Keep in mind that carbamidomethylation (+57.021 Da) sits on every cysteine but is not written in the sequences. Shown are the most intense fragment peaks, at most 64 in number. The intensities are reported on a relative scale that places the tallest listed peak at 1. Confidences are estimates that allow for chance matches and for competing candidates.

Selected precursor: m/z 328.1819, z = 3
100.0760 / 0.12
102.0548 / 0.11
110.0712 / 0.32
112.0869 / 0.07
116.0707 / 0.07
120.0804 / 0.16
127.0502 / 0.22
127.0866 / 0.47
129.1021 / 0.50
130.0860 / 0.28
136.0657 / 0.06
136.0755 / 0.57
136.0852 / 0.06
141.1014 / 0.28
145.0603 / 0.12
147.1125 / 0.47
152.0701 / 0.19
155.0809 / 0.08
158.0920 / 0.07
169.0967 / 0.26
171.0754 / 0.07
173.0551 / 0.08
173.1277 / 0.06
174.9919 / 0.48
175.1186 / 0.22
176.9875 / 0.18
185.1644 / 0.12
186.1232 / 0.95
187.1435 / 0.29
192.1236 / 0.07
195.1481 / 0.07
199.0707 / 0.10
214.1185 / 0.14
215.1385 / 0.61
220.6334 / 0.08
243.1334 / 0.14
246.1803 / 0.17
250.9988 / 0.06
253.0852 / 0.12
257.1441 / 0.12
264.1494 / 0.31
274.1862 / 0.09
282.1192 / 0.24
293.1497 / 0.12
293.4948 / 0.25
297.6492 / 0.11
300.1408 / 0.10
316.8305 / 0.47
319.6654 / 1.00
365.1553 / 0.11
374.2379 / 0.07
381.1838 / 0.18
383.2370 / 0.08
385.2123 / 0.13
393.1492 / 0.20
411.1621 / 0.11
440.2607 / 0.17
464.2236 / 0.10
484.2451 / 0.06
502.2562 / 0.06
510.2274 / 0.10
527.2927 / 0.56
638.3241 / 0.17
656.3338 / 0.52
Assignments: 147.1125 (y1), 246.1803 (y2), 383.2370 (y3), 192.1236 (y3^2+), 440.2607 (y4), 220.6334 (y4^2+), 527.2927 (y5), 264.1494 (y5^2+), 656.3338 (y6), 385.2123 (y7^2+), 257.1441 (y7^3+), 214.1185 (b2), 129.1021 (y1-H2O), 130.0860 (y1-NH3), 638.3241 (y6-H2O), 319.6654 (y6-H2O^2+), 186.1232 (a2), 282.1192 (int. SGH), 381.1838 (int. SGHV), 411.1621 (int. ESGH), 102.0548 (Imm-E), 110.0712 (Imm-H)
Sequence: NVIESGHVK, secure
Mods: none
Molecular formula: C42H71N13O14
Theoretical neutral mass: 981.5243 Da
Precursor error: -0.5 ppm
Share of listed intensity explained: 48%
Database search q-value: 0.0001
Neutral mass: 981.524 Da

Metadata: Organism(s): Marchantia polymorpha. The sample: run type: fraction series; material: thallus with rhizoids; pooled conditions: Tak-1, Tak-2, Mpfer-1, Mpmri-1; extract: strong cation exchange fractionation; fraction: SCX fraction 7. Proteolysis was carried out with trypsin. Run on Q Exactive Plus, fragmented with HCD.